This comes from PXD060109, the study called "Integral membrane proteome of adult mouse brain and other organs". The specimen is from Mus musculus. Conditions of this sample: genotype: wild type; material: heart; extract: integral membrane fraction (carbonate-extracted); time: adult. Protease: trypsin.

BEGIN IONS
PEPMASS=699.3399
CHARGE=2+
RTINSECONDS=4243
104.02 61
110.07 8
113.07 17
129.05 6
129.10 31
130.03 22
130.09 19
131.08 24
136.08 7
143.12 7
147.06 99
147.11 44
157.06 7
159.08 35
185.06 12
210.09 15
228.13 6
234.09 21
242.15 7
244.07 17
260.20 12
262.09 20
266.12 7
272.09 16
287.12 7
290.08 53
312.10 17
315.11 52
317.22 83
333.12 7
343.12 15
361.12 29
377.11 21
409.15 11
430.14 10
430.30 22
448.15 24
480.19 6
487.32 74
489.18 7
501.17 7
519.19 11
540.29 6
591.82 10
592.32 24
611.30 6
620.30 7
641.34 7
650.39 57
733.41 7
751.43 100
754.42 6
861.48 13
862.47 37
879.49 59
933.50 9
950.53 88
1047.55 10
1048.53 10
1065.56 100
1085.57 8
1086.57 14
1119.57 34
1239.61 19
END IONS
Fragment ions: 751.43 y7+, 1065.56 y10+, 950.53 y9+, 317.22 y3+, 487.32 y5+, 879.49 y8+, 650.39 y6+, 290.08 int C[+71.0371]D, 315.11 b3-H2O+, 147.11 y1+, 862.47 y8-NH3+, 159.08 b2+, 129.10 y1-H2O+, 361.12 int C[+71.0371]DA, 448.15 b4+, 131.08 a2+, 430.30 y4+, 377.11 int SC[+71.0371]D, 234.09 int SC[+71.0371]-CO, 262.09 int SC[+71.0371], 1239.61 y11+, 130.09 y1-NH3+, 244.07 int SC[+71.0371]-H2O, 861.48 y8-H2O+, 260.20 y2+, 519.19 b5+, 1048.53 y10-NH3+, 430.14 b4-H2O+, 1047.55 y10-H2O+, 933.50 y9-NH3+, 333.12 b3+, 136.08 Y immonium, 501.17 b5-H2O+, 620.30 y11++, 489.18 int C[+71.0371]DAQ, 611.30 y11-H2O++, 228.13 int GIG
Peptide matches: {"ASC[+71.0371]DAQTYGIGLK": "very likely, 90%"}
Modified residues: propionamide on C3 | Monoisotopic mass: 1396.6657 Da | Explained intensity: 72% | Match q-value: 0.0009